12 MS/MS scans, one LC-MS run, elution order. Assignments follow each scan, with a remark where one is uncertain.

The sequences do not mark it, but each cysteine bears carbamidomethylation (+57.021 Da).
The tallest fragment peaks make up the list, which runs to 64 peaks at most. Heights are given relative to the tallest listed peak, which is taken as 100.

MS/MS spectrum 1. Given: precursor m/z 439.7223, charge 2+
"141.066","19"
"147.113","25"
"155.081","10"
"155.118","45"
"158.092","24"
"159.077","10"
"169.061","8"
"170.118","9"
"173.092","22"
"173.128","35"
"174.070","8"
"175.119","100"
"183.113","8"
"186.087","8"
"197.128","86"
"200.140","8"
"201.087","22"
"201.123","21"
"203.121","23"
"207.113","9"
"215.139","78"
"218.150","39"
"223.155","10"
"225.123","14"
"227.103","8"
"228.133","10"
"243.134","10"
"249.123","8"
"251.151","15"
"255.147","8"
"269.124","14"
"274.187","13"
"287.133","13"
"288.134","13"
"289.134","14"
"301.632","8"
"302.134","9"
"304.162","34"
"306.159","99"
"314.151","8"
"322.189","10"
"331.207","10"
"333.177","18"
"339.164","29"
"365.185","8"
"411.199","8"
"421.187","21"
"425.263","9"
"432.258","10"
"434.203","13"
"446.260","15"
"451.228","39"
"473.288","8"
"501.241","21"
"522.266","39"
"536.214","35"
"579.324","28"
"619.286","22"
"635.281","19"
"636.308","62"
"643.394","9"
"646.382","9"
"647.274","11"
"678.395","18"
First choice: ELNAFER
Estimated probability: 0.90
Precursor error: +0.8 ppm; Species: Madurella mycetomatis
Ions assigned: 158.092 is y1-NH3; 175.119 is y1; 215.139 is a2; 225.123 is b2-H2O; 243.134 is b2; 287.133 is y2-NH3; 304.162 is y2; 339.164 is b3-H2O; 434.203 is y3-NH3; 451.228 is y3; 522.266 is y4; 619.286 is y5-NH3; 636.308 is y5

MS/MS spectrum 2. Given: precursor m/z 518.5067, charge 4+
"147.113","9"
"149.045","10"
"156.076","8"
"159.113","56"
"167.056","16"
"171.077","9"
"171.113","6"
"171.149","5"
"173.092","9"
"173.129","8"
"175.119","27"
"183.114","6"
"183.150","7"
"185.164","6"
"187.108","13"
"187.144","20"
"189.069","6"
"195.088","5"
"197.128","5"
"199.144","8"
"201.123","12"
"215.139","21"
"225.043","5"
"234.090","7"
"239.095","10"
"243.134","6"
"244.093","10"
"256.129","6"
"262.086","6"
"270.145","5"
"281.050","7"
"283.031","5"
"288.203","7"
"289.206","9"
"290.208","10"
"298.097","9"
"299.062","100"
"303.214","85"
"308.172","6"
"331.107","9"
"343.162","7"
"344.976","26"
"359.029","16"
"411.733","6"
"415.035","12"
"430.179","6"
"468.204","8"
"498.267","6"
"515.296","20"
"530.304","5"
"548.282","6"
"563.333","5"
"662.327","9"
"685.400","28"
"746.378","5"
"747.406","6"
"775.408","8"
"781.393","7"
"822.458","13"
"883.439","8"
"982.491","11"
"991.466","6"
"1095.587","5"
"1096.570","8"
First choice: unidentified

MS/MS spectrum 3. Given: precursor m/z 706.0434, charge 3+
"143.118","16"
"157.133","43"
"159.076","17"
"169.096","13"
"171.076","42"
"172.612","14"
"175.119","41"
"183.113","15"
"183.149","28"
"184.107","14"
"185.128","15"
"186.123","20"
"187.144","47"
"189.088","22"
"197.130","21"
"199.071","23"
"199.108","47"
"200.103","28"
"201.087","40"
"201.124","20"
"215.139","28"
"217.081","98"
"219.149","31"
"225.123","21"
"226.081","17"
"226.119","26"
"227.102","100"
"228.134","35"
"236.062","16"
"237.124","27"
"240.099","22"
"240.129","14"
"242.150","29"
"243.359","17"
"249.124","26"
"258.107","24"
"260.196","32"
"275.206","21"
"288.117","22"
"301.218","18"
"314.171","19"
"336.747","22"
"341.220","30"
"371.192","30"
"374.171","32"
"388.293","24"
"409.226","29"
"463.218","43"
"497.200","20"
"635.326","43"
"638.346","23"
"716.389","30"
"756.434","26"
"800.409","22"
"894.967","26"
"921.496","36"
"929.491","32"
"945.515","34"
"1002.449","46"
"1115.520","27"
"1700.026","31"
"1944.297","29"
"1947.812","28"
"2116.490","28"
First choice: TDAQVGLTGAKEDVLDDLKK
Estimated probability: 0.70
Ions assigned: 189.088 is a2; 199.071 is b2-H2O; 217.081 is b2; 275.206 is y2; 288.117 is b3; 388.293 is y3; 716.389 is y13^2+; 945.515 is y8

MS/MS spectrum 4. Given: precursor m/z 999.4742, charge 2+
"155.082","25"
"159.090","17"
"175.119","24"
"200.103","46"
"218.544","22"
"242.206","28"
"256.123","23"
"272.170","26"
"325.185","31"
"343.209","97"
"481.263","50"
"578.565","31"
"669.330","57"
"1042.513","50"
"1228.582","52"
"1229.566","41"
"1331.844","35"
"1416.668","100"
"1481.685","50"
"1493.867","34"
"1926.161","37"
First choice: DGVSSAGPVWSAQSPGGDAPR
Estimated probability: 0.75
Ions assigned: 159.090 is Imm-W; 175.119 is y1; 272.170 is y2; 325.185 is AGPV internal; 343.209 is y3; 669.330 is y7; 1228.582 is y12; 1481.685 is y15

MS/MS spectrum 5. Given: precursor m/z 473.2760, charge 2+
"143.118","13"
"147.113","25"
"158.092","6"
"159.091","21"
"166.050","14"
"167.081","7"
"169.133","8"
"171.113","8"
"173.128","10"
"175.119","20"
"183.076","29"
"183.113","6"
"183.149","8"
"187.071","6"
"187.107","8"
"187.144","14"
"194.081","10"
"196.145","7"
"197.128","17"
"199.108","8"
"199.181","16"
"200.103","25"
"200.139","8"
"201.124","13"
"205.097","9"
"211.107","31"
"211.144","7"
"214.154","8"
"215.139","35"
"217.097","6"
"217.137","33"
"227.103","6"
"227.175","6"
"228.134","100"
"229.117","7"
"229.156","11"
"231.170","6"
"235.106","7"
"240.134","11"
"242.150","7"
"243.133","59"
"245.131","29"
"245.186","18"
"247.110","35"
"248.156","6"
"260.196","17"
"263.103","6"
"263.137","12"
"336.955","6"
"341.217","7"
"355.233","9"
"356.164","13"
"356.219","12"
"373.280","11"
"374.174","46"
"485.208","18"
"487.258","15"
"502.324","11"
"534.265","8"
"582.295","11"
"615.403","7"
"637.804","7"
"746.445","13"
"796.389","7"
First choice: AQMLELIK
Estimated probability: 0.90
Precursor error: +1.0 ppm; Species: Madurella mycetomatis
Ions assigned: 147.113 is y1; 183.076 is b2-NH3; 200.103 is b2; 260.196 is y2; 373.280 is y3; 502.324 is y4; 615.403 is y5; 746.445 is y6

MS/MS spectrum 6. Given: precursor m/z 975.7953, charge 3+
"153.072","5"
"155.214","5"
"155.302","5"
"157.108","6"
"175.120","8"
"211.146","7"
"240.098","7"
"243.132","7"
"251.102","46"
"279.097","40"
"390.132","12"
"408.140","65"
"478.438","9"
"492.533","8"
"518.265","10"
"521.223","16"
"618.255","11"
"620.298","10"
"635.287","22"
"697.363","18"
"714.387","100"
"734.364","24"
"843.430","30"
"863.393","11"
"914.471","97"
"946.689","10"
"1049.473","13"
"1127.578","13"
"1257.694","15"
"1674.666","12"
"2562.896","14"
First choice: no reliable match

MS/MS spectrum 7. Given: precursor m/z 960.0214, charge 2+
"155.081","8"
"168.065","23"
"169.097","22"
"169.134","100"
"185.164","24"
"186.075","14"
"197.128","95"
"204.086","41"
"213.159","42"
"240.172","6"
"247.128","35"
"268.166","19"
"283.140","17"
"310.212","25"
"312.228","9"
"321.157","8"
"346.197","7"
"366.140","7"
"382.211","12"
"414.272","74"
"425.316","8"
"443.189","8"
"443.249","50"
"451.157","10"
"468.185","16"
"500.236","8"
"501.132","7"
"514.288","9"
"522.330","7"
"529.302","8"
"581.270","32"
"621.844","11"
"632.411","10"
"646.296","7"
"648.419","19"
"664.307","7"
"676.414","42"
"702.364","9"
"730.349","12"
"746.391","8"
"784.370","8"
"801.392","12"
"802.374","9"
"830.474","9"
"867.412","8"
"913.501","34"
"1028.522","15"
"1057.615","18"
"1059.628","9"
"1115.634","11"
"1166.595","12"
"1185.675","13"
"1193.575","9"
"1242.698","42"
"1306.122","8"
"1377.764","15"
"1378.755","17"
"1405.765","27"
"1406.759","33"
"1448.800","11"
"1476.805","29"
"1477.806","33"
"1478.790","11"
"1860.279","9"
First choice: no reliable match

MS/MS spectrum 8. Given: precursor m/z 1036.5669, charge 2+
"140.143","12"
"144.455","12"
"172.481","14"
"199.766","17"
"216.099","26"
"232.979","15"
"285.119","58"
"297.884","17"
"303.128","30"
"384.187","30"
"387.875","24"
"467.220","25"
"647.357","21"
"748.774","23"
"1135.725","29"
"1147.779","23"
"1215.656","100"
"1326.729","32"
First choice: TNSVLTLQPSILNEASSAVK
Estimated probability: 0.60
Ions assigned: 216.099 is b2; 285.119 is b3-H2O; 303.128 is b3; 384.187 is b4-H2O; 1215.656 is y12

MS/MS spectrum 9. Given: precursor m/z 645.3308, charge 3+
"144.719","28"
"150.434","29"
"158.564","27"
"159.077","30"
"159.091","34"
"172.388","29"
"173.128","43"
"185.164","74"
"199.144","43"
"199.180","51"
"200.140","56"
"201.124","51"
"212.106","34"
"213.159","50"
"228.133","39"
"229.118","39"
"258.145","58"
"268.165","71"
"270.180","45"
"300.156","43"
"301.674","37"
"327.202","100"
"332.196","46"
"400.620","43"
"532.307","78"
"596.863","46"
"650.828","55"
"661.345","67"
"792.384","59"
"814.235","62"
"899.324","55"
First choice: IGVMGGEQLASVMETVGQK
Estimated probability: 0.90
Precursor error: +2.9 ppm; Species: Madurella mycetomatis
Ions assigned: 258.145 is y2-NH3; 270.180 is b3; 332.196 is y3; 532.307 is y5; 661.345 is y6; 792.384 is y7

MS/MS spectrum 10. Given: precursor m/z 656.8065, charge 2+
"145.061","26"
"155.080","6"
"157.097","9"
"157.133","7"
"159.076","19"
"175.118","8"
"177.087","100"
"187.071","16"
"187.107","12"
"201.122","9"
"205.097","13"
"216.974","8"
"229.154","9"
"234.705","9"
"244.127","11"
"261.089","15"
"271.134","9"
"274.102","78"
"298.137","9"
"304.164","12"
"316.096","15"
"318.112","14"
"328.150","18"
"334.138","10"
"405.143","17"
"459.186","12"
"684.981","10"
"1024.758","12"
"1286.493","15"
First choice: SGEMVESIFGVSA
Estimated probability: 0.65
Ions assigned: 145.061 is b2; 157.097 is GV internal; 159.076 is y2-H2O; 177.087 is y2; 187.071 is GE internal; 187.107 is VS internal; 201.122 is SI internal; 205.097 is FG internal; 244.127 is GVS internal; 261.089 is EM internal; 274.102 is b3; 304.164 is FGV internal; 318.112 is GEM internal; 405.143 is b4

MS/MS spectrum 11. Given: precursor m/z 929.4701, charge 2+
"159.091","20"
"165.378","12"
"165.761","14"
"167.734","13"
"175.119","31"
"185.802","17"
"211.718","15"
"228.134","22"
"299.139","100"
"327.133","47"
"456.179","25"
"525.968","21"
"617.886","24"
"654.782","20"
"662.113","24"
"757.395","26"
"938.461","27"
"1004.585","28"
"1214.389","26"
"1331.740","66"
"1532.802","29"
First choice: YYEAPTESLLQQFIR
Estimated probability: 0.90
Precursor error: -2.8 ppm; Species: Madurella mycetomatis
Ions assigned: 175.119 is y1; 299.139 is a2; 327.133 is b2; 456.179 is b3; 757.395 is y13-H2O^2+; 1004.585 is y8; 1331.740 is y11

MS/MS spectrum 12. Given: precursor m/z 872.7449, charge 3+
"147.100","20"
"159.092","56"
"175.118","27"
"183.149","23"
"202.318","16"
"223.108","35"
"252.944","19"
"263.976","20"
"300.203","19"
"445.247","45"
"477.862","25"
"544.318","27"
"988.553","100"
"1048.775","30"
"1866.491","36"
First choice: EADASEEENPLAGWEPAYLVAAGAR
Estimated probability: 0.60
Ions assigned: 159.092 is Imm-W; 175.118 is y1; 445.247 is y5; 544.318 is y6; 988.553 is y10

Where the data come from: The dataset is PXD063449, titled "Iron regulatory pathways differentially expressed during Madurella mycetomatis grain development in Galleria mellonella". The sample under study is from Madurella mycetomatis. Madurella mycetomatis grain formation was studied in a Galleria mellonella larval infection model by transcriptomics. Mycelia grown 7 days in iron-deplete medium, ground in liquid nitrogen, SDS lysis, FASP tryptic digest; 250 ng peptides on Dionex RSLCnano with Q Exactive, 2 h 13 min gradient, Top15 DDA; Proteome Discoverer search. Recorded for this sample: strain: MM55; material: mycelia; treatment: iron limitation; time: 7 days; medium: iron-deplete yeast nitrogen base with glucose and glutamine, pH 6.5; extract: SDS lysate, FASP tryptic digest. Digest: trypsin. Mass spectrometer Q Exactive, fragmentation HCD.